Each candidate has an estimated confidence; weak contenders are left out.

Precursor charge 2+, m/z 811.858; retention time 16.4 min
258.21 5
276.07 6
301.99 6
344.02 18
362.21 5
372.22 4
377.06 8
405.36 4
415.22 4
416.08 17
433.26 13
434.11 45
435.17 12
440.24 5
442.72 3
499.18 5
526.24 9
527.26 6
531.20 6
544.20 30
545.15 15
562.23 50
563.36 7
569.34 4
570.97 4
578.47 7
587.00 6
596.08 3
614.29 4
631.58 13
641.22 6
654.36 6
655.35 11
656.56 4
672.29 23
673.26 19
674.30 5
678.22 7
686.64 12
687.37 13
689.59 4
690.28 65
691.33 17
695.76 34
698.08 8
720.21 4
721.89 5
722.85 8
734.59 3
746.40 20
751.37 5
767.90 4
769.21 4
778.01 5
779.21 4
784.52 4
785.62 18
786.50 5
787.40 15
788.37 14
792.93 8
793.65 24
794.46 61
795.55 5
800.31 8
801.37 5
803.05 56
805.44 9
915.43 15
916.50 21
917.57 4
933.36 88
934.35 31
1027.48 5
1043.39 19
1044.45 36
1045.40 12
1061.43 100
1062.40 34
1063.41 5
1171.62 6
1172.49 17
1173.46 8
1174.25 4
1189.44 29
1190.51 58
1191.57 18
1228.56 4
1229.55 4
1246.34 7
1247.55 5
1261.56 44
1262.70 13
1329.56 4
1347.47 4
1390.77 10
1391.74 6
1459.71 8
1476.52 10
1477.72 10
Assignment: MTEAEQQDQQGTEK [99%]
Modified residues: none
Molecular formula: C63H103N19O29S
Matched intensity: 67%
Backbone bonds with an ion: 11 of 13
From protein: Protein GrpE (grpE, A0A1E7YX74)
Residues: 1-14
Organism: Acidithiobacillus caldus
Residues whose order the peaks leave open: D8-Q10
Fragment matches:
- y9, 1061.43
- y8, 933.36
- y6 or b6, 690.28
- y10, 1190.51
- precursor-H2O++, 803.05
- y5 or b5, 562.23
- y4, 434.11
- y11, 1261.56
- y9-NH3 or b9-NH3, 1044.45
- y9 13C, 1062.40
- y12++, 695.76
- y8 13C, 934.35
- b5-H2O or y5-H2O, 544.20
- b10, 1189.44
- y6-H2O or b6-H2O, 672.29
- y13++, 746.40
- b9-H2O, 1043.39
- y10 13C, 1191.57
- b3-H2O, 344.02
- b4-NH3 or y4-H2O, 416.08
- y10-H2O or b10-NH3, 1172.49
- y8-H2O, 915.43
- y7-H2O, 787.40
- y11++, 631.58
- y11 13C, 1262.70
- b4, 433.26
- y4 13C, 435.17
- y12, 1390.77
- b13, 1476.52
- y7, 805.44
- b7-H2O, 800.31
- y3, 377.06
- b11, 1246.34
- y12 13C, 1391.74
- y2, 276.07
- b3, 362.21
- y2-H2O, 258.21
- b11-H2O, 1228.56
- b12, 1347.47
- b12-H2O, 1329.56
- b4-H2O, 415.22

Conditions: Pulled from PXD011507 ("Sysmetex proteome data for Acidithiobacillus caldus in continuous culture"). This one is from Acidithiobacillus caldus. Sample details: strain: DSM 8584; genome: GCF_000175575.2; setting: axenic continuous culture, 38 °C; medium: Mackintosh basal salt medium with 5 mM potassium tetrathionate, pH 2.0. Peptides were generated by digestion with trypsin. The measurements used LTQ Orbitrap Elite as the mass spectrometer and CID for fragmentation. Low-resolution MS/MS; allow 0.5 m/z on fragment masses.